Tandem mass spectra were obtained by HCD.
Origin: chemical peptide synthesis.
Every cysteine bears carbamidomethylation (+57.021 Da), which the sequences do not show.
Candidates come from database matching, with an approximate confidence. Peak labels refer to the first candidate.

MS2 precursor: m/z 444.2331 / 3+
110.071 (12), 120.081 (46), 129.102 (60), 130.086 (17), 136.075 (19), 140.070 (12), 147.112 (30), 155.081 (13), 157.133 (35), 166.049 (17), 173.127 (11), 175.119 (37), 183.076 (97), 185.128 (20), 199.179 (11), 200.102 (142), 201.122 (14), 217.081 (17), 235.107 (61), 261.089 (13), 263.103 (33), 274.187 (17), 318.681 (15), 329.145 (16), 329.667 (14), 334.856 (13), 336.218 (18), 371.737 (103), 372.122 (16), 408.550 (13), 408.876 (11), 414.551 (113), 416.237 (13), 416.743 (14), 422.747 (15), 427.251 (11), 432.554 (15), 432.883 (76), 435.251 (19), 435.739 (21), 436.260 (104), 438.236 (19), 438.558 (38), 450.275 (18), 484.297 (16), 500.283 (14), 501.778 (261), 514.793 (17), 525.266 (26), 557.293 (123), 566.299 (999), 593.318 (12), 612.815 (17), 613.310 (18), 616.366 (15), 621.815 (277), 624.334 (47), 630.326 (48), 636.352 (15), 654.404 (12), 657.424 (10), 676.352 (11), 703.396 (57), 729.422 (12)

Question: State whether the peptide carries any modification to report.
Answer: No, nothing to report.

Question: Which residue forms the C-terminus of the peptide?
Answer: That is arginine (R).

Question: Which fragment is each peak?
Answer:
- 175.119: y1
- 183.076: b2-NH3
- 200.102: b2
- 261.089: int EM
- 329.145: b3
- 334.856: y9+++
- 336.218: y6++
- 371.737: y7++
- 427.251: y8-H2O++
- 436.260: y8++
- 438.558: parent-NH3+++
- 484.297: y4-NH3
- 501.778: y9++
- 557.293: y10-H2O++
- 566.299: y10++
- 621.815: y11-NH3++
- 630.326: y11++
- 654.404: y6-NH3

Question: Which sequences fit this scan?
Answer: AQEMEAAVGRLR, near certain, 99%